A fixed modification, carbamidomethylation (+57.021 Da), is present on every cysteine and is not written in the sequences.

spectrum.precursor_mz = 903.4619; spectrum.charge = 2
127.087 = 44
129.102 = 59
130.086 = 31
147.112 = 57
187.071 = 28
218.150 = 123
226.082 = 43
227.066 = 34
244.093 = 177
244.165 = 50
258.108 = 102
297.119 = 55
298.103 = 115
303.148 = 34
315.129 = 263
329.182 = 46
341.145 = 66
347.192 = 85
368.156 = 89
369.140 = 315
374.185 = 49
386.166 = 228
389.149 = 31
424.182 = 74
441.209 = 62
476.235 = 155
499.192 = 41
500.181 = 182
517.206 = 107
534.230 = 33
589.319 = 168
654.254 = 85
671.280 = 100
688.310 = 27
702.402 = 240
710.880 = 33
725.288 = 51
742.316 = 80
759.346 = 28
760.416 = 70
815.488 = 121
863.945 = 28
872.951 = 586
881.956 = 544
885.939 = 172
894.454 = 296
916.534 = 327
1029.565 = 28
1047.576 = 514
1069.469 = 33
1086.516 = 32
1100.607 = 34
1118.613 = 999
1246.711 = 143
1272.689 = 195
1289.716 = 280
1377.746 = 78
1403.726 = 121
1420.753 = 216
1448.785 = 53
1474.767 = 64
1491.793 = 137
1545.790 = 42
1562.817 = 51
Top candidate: QDAAMK(carb)AMTILLEEAK
Est. probability: 0.90
Close rivals: none
Molecular formula: C76H132N20O26S2 | Monoisotopic mass: 1804.9063 Da | Precursor mass error: +1.6 ppm | Matched intensity: 75% | Bond coverage: 14 of 15 | Protein match: Double-stranded RNA-specific adenosine deaminase (ADAR, P55265) | Position in protein: 559-574 | Observed mass: 1804.909 Da | Order not shown by the fragments: Q1-D2
Peaks accounted for: y10 1118.613, y9 1047.576, y8 916.534, b4-NH3 369.140, precursor-H2O 2+ 894.454, y11 1289.716, b3 315.129, y6 702.402, b4 386.166, y12 1420.753, y11-NH3 1272.689, b5-NH3 500.181, b2 244.093, y5 589.319, y4 476.235, y13 1491.793, y2 218.150, y7 815.488, y12-NH3 1403.726, b3-NH3 298.103, b5 517.206, int. DAA 258.108, b6-NH3 671.280, b4-H2O 368.156, y3 347.192, b7-NH3 742.316, y13-NH3 1474.767, y1-H2O 129.102, y1 147.112, b3-H2O 297.119, y14 1562.817, int. AMK(carb) 374.185, y3-H2O 329.182, b2-H2O 226.082, y14-NH3 1545.790, b5-H2O 499.192, int. MK(carb) 303.148, b2-NH3 227.066, y10-H2O 1100.607, y12 2+ 710.880, b10-H2O 1086.516, int. DAAM 389.149, y1-NH3 130.086, b7 759.346, int. DA 187.071, y9-H2O 1029.565, b6 688.310

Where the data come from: The sample was taken from Homo sapiens. The sample: strain: HEK-293T; material: cells. The sample was digested using trypsin. Instrument: Q Exactive; fragmentation: HCD.